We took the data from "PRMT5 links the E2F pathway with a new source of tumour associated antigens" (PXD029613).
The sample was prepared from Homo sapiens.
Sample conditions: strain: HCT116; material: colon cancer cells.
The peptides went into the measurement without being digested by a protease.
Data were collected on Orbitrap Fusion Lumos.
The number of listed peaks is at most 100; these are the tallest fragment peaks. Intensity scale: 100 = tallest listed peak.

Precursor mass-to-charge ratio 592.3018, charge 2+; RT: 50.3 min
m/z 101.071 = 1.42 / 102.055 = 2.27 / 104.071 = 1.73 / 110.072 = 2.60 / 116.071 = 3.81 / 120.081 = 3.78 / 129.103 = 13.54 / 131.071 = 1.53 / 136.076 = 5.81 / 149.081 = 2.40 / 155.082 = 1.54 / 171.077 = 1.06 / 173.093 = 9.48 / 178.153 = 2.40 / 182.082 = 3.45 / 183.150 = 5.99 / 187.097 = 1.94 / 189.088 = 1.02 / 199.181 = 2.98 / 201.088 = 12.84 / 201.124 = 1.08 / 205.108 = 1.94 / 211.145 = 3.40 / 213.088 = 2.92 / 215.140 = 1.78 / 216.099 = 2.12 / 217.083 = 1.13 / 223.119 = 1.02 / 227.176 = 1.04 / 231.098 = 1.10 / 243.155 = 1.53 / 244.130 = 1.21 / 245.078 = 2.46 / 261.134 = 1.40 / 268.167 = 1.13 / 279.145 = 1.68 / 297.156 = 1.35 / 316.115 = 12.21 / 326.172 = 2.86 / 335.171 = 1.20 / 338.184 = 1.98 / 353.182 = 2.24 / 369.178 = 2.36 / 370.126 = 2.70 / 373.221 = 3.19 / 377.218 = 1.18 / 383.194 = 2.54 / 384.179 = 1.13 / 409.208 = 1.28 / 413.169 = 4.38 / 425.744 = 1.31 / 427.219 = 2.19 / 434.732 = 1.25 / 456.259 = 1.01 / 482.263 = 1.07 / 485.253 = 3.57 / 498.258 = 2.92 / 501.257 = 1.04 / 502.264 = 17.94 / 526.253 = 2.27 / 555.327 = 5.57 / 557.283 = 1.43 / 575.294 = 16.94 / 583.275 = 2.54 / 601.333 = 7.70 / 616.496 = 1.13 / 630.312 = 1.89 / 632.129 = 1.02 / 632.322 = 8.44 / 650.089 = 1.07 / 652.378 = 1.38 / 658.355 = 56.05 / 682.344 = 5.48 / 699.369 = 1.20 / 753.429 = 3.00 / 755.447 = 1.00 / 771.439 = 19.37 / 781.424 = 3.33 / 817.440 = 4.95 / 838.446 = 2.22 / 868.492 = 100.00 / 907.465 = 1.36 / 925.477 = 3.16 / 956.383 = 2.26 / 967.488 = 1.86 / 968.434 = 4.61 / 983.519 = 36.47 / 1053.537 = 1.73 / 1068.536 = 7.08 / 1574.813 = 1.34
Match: AEDPLGVERTP (prob. 0.99)
PTMs: none
Chemical formula: C50H82N14O19
Mass error: +0.8 ppm
Explained intensity: 69%
Bond coverage: 9 of 10
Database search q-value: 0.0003
Taxon: Homo sapiens
Measured neutral mass: 1182.589 Da
Residues the ladder does not order: A1-E2
Marked peaks: [(102.055, "imm(E)"), (116.071, "y1"), (173.093, "a2"), (183.150, "internal PL-CO"), (201.088, "b2"), (211.145, "internal PL"), (213.088, "internal DP"), (217.083, "internal ED-CO"), (245.078, "internal ED"), (268.167, "internal PLG"), (316.115, "b3"), (326.172, "internal DPL"), (373.221, "y3"), (377.218, "y7-H2O++"), (383.194, "internal DPLG"), (413.169, "b4"), (425.744, "y8-H2O++"), (498.258, "a5"), (502.264, "y4"), (526.253, "b5"), (583.275, "b6"), (601.333, "y5"), (652.378, "internal PLGVER"), (658.355, "y6"), (682.344, "b7"), (753.429, "y7-H2O"), (771.439, "y7"), (868.492, "y8"), (967.488, "b9"), (983.519, "y9"), (1068.536, "b10")]